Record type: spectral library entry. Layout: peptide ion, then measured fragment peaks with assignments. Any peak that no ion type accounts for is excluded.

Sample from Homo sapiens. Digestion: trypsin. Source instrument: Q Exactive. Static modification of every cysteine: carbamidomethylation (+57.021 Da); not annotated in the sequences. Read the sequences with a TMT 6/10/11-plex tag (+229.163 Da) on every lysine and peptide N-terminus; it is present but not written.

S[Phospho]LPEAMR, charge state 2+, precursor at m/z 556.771
230.169;100% (intact tag)
175.118;89% (y1)
412.276;43% (b2-H3PO4)
603.291;41% (y5)
377.194;33% (y3)
298.139;28% (int(PEA))
158.092;26% (y1-NH3)
112.086;25% (imm. R-NH3)
507.783;24% (precursor-H3PO4^2)
638.369;16% (b4-H3PO4)
716.378;13% (y6)
289.131;12% (y2-NH3)
709.409;11% (b5-H3PO4)
506.238;11% (y4)
Confidence: near certain, 99%